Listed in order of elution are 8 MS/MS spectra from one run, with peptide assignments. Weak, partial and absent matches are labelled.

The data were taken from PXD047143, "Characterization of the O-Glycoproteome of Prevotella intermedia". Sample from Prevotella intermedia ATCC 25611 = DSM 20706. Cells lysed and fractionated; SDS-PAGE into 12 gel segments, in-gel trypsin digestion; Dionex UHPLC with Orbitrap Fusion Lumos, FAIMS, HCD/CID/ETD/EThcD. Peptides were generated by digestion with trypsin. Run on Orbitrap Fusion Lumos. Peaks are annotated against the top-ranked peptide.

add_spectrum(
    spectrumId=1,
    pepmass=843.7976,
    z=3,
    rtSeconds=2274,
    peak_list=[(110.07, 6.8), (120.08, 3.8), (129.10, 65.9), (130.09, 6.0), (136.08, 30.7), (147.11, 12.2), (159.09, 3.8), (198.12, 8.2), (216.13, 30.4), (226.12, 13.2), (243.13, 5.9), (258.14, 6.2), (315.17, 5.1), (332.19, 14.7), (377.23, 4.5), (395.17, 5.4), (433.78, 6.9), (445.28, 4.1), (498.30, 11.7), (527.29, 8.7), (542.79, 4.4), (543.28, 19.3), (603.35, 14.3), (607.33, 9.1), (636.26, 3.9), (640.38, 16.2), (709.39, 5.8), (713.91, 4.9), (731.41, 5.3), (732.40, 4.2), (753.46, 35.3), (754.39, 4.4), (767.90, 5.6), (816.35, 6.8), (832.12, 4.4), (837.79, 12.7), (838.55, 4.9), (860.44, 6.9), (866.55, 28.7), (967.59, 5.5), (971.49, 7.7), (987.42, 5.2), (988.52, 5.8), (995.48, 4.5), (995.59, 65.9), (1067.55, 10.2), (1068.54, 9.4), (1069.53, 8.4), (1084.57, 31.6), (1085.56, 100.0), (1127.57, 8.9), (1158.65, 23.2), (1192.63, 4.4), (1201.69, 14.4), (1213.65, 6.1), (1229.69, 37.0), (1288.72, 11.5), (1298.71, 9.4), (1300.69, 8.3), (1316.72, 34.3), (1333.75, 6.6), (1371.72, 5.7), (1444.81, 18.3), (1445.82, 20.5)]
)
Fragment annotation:
y1	147.11
y3	332.19
y4	445.28
y6	603.35
y7	731.41
y8	860.44
y10	1085.56
y10²⁺	543.28
y11	1213.65
y11²⁺	607.33
y12	1300.69
y13	1371.72
y14²⁺	767.90
b4	527.29
b5	640.38
b6	753.46
b6²⁺	377.23
b7	866.55
b7²⁺	433.78
b8	995.59
b8²⁺	498.30
b9	1158.65
b10	1229.69
b11	1316.72
b12	1444.81
y1-H2O	129.10
y1-NH3	130.09
y2-NH3	258.14
y3-NH3	315.17
y9-NH3	971.49
y10-H2O	1067.55
y10-NH3	1068.54
b11-H2O	1298.71
b12-H2O²⁺	713.91
a7	838.55
a8	967.59
a10	1201.69
a11	1288.72
parent-H2O³⁺	837.79
internal PQ-CO	198.12
internal SK	216.13
internal PQ	226.12
internal EL	243.13
immonium Y	136.08
b12 iso1	1445.82
Candidate: RIQELILEYASKPQQ[Deamidated]QGTLGQK
ID confidence: 0.65
Runners-up: RIQELILEYASKPQQQ[Deamidated]GTLGQK - 0.35
The peaks do not settle the modification site.

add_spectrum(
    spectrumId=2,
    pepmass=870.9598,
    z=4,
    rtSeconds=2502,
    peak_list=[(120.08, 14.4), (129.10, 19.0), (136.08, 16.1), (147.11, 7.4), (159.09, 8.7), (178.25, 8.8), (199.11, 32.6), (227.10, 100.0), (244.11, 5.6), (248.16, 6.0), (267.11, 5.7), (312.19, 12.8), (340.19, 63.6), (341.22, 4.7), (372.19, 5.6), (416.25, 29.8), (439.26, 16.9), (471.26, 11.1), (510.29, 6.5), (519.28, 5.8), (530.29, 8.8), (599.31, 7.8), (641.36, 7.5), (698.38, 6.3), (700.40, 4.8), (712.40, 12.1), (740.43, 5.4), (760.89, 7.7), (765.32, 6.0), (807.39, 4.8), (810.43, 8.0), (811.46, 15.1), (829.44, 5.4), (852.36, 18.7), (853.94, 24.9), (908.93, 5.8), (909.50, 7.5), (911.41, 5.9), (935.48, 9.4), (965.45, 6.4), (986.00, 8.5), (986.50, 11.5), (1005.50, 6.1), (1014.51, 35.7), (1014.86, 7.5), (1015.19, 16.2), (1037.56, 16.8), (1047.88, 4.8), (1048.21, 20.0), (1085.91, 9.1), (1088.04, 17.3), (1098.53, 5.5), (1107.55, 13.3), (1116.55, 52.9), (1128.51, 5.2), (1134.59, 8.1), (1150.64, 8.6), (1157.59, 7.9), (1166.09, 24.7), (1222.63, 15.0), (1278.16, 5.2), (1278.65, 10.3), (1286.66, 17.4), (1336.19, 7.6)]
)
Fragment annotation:
y1	147.11
y2	248.16
y4	416.25
y5	530.29
y7	700.40
y8	829.44
y11	1134.59
y14²⁺	760.89
y16²⁺	853.94
y17²⁺	935.48
y18²⁺	986.00
y19²⁺	1014.51
y20²⁺	1088.04
y21²⁺	1116.55
y22²⁺	1166.09
y24²⁺	1286.66
y25²⁺	1336.19
y29³⁺	1014.86
y30³⁺	1047.88
b2	227.10
b3	340.19
b4	439.26
b5	510.29
b8	810.43
b9	909.50
b10	1037.56
b10²⁺	519.28
b11	1150.64
y1-H2O	129.10
y19-H2O²⁺	1005.50
y21-H2O²⁺	1107.55
y24-NH3²⁺	1278.16
a2	199.11
a3	312.19
internal HE	267.11
internal VQL	341.22
internal AGDK	372.19
internal DKVQ	471.26
immonium F	120.08
immonium Y	136.08
y18²⁺ iso1	986.50
y29³⁺ iso1	1015.19
y24-NH3²⁺ iso1	1278.65
Candidate: [Delta:H(2)C(2)]-EALVAGDKVQLVGFGTYSVTERPAHEGINPATK
ID confidence: 0.90
Modified residues: an acetaldehyde adduct on the N-terminus
Mass error: +1.5 ppm
Protein: DNA-binding protein HU (CLI71_08670, A0A0H5B3P9)
Residues: 34-66
Organism: Prevotella intermedia
Order not fixed by the main ion series: E1-A2, G6-K8, S18-V19, T20-R22, P23-H25, G27-I28, P30-A31

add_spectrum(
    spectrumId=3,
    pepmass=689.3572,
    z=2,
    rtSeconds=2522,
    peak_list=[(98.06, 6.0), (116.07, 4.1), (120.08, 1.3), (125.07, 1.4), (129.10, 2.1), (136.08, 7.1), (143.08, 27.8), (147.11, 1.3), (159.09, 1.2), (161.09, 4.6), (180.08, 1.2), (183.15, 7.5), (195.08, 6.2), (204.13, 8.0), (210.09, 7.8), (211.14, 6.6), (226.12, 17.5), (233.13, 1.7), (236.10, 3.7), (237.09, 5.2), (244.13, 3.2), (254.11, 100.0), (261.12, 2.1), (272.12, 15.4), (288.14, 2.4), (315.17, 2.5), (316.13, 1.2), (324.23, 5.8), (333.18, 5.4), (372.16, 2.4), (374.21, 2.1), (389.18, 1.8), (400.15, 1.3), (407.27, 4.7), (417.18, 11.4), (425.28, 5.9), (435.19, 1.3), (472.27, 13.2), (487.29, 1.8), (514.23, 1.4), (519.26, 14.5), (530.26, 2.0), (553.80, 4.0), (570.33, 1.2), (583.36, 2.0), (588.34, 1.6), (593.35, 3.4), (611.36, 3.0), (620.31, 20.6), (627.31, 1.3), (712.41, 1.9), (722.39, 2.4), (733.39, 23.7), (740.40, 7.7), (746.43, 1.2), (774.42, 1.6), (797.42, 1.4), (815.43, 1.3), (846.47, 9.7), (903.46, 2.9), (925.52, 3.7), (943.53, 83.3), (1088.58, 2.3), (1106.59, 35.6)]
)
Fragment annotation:
y1	147.11
y2	204.13
y3	333.18
y4	519.26
y5	620.31
y6	733.39
y7	846.47
y8	943.53
y8²⁺	472.27
y9	1106.59
y9²⁺	553.80
b2	272.12
b3	435.19
y1-H2O	129.10
y3-H2O	315.17
y8-H2O	925.52
y9-H2O	1088.58
b2-H2O	254.11
b3-H2O	417.18
b4-H2O	514.23
b5-H2O	627.31
b6-H2O	740.40
a1	116.07
a2	244.13
internal PI-CO	183.15
internal PI	211.14
internal YP-CO	233.13
internal YP	261.12
internal TW	288.14
internal WE	316.13
internal PIL	324.23
internal YPI	374.21
internal QYP	389.18
internal PILT	425.28
internal YPIL	487.29
internal LTWE	530.26
internal PILTW	611.36
immonium Y	136.08
immonium W	159.09
Candidate: [Acetyl]-TQYPILTWEGK
ID confidence: 0.60

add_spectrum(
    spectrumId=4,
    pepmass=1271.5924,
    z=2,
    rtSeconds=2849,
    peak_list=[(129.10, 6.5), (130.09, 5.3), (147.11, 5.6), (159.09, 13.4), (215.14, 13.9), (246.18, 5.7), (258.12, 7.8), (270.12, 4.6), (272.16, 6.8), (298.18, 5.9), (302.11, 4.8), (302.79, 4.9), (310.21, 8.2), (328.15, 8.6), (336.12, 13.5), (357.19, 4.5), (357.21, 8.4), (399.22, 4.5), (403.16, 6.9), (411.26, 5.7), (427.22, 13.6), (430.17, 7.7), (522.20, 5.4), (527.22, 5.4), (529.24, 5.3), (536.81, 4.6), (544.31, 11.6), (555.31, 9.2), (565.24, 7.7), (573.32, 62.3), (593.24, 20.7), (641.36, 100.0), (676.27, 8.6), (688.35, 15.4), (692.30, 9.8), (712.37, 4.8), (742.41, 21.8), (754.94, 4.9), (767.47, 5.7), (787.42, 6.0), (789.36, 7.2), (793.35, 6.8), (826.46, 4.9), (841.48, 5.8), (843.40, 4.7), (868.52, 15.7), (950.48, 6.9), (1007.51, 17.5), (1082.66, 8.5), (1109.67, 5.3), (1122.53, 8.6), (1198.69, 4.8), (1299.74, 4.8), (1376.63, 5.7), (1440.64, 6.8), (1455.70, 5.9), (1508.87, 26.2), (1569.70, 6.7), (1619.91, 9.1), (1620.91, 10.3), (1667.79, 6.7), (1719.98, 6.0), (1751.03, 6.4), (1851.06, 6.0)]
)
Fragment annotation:
y1	147.11
y2	246.18
y5	573.32
y6	688.35
y7	787.42
y8	950.48
y9	1007.51
y10	1122.53
y12²⁺	692.30
y13	1440.64
y14	1569.70
b2	215.14
y1-H2O	129.10
y1-NH3	130.09
y3-H2O	357.21
y5-H2O	555.31
y13-CH4SO	1376.63
b3-H2O	310.21
b4-H2O	411.26
b6-H2O	712.37
internal PTE	328.15
internal N[Deamidated]GY	336.12
internal TWD	403.16
internal PTEV	427.22
immonium W	159.09
Candidate: LTLTWDAATEGM[Oxidation]NN[Deamidated]GYVDPTEVK
ID confidence: 0.98
Modified residues: oxidation on M12 and deamidation on N14
Mass error: +4.8 ppm
Order not fixed by the main ion series: L1-T2, L3-T9, M12-N13, P19-E21

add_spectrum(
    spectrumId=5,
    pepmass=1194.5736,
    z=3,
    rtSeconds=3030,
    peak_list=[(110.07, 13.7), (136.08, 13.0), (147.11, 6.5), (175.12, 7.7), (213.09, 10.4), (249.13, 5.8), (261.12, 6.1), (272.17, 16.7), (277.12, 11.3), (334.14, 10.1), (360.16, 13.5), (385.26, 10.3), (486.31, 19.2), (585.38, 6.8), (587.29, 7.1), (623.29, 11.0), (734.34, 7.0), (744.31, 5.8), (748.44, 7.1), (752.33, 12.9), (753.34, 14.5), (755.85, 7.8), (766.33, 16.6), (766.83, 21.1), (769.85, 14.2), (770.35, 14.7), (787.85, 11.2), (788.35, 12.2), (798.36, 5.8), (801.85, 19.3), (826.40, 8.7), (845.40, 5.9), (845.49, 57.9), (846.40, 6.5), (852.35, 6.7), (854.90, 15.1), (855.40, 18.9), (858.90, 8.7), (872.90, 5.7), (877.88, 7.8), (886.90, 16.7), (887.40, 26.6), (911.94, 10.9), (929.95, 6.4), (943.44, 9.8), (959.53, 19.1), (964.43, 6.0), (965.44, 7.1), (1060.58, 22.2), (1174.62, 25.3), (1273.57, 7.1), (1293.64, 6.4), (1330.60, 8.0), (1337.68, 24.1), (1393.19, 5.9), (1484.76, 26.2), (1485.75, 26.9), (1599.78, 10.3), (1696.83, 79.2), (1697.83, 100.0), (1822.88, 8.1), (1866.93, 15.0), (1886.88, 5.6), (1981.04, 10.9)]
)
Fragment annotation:
y1	175.12
y2	272.17
y3	385.26
y4	486.31
y5	585.38
y6	748.44
y7	845.49
y8	959.53
y9	1060.58
y10	1174.62
y11	1337.68
y12	1484.76
y13	1599.78
y14	1696.83
y16	1866.93
b2	277.12
b3	334.14
b7	798.36
b13²⁺	766.33
b14²⁺	801.85
b16²⁺	886.90
b17²⁺	943.44
b6-CH4SO	587.29
b11-CH4SO	1273.57
b12-CH4SO	1330.60
a2	249.13
a7	770.35
internal PD	213.09
internal PY	261.12
internal PDF	360.16
immonium H	110.07
immonium Y	136.08
b13²⁺ iso1	766.83
b16²⁺ iso1	887.40
y12 iso1	1485.75
y14 iso1	1697.83
Candidate: LM[Dioxidation]GM[Oxidation]GIFC[Carbamidomethyl]HELGHALGLPDFYNTNPYVTLPR
ID confidence: 0.85
Modified residues: dioxidation on M2, oxidation on M4 and carbamidomethylation on C8
Mass error: +1.3 ppm
Order not fixed by the main ion series: L1-M2, M4-F7, C8-H13

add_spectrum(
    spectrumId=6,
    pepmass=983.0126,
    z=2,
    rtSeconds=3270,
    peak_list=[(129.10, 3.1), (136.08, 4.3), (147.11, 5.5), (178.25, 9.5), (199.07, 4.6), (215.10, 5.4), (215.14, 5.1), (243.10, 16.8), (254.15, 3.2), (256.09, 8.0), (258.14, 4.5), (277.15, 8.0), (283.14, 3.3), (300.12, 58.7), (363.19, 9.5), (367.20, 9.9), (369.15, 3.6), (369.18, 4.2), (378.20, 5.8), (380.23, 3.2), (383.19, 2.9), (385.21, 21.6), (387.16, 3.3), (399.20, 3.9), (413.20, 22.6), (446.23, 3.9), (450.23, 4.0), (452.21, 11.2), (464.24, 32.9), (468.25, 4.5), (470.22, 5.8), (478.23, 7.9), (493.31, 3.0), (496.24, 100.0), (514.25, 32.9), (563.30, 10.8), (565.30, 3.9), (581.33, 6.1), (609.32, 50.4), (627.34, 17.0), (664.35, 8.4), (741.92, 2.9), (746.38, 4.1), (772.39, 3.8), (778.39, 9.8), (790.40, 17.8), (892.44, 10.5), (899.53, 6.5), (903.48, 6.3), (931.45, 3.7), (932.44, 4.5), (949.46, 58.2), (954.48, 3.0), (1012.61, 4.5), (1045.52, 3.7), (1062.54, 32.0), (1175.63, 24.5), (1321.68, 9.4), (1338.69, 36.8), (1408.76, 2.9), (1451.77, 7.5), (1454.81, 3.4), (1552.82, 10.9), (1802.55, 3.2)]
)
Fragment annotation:
y1	147.11
y3	363.19
y4	464.24
y5	563.30
y6	664.35
y7	778.39
y8	892.44
y9	949.46
y10	1062.54
y11	1175.63
y12	1338.69
y13	1451.77
y14	1552.82
b2	243.10
b3	300.12
b4	413.20
b5	514.25
b6	627.34
b7	790.40
b8	903.48
y1-H2O	129.10
y2-H2O	258.14
y4-H2O	446.23
y9-H2O	931.45
y9-NH3	932.44
y10-NH3	1045.52
b5-H2O	496.24
b6-H2O	609.32
b7-H2O	772.39
a2	215.10
a4	385.21
internal LT	215.14
internal IY	277.15
internal TIY	378.20
internal GNNT	387.16
internal IGNN	399.20
immonium Y	136.08
Candidate: [Delta:H(2)C(2)]-TDGLTIYLIGNNTVTSEK
ID confidence: 0.90
Modified residues: an acetaldehyde adduct on the N-terminus
Mass error: +0.2 ppm
Order not fixed by the main ion series: T1-D2, S16-E17

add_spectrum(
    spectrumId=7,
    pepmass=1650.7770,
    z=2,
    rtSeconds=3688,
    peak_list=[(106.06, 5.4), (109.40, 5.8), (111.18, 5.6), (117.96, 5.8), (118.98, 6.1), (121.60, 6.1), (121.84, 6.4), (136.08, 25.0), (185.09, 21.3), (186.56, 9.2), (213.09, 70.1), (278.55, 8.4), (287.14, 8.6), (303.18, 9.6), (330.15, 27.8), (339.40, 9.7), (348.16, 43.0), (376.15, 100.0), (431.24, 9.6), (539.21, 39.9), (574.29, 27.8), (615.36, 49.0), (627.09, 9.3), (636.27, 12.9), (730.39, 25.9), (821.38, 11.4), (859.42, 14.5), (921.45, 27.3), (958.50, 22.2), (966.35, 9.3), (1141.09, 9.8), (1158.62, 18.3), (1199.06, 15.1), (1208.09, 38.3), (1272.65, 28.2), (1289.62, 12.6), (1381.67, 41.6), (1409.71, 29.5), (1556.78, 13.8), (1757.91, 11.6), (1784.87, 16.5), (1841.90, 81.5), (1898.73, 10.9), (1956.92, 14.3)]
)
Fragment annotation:
y4	431.24
y6	615.36
y7	730.39
y8	859.42
y9	958.50
y11	1158.62
y12	1272.65
y13	1409.71
y14	1556.78
y16	1784.87
y17	1841.90
y17²⁺	921.45
y18	1956.92
y22²⁺	1208.09
y23²⁺	1289.62
y25²⁺	1381.67
b2	213.09
b3	376.15
b4	539.21
b5	636.27
a2	185.09
a3	348.16
internal PFTLD	574.29
immonium Y	136.08
Candidate: [Delta:H(2)C(2)]-DAYYPSYPFTLDGPMFHNSIVEDALANAR
ID confidence: 0.90
Modified residues: an acetaldehyde adduct on the N-terminus
Mass error: +4.9 ppm
Order not fixed by the main ion series: D1-A2, P8-L11, P14-M15, S19-I20, A24-L25, A26-R29

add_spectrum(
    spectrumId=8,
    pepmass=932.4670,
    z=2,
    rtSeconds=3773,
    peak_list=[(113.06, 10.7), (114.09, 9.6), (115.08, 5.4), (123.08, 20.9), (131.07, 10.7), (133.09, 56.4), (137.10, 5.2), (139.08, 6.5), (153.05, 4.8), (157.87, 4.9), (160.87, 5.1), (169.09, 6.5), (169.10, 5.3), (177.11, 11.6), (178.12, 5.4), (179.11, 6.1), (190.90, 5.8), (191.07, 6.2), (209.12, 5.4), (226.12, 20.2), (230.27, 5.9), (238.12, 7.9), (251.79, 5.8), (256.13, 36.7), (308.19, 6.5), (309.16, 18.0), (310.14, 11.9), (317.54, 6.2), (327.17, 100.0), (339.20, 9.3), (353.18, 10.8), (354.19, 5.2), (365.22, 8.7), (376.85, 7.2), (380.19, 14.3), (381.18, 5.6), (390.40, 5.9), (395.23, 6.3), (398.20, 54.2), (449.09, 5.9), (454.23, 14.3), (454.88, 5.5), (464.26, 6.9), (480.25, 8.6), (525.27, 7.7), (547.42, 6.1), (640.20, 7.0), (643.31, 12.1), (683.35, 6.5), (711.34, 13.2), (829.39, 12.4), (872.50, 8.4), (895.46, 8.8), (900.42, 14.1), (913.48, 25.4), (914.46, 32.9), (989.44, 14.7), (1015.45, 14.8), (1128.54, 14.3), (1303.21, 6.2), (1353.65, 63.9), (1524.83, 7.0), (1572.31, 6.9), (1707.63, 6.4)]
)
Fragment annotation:
y3	365.22
y4	480.25
y5	643.31
y6	829.39
y7	900.42
y8	1015.45
y9	1128.54
y11	1353.65
b2	256.13
b3	327.17
b4	398.20
b2-H2O	238.12
b3-H2O	309.16
b3-NH3	310.14
b4-H2O	380.19
b4-NH3	381.18
a1	114.09
internal PQ	226.12
internal LPQ	339.20
internal PQID	454.23
internal PQIDA	525.27
internal PQIDAW	711.34
Candidate: [Acetyl]-VNAALPQIDAWYDAFK
ID confidence: 0.75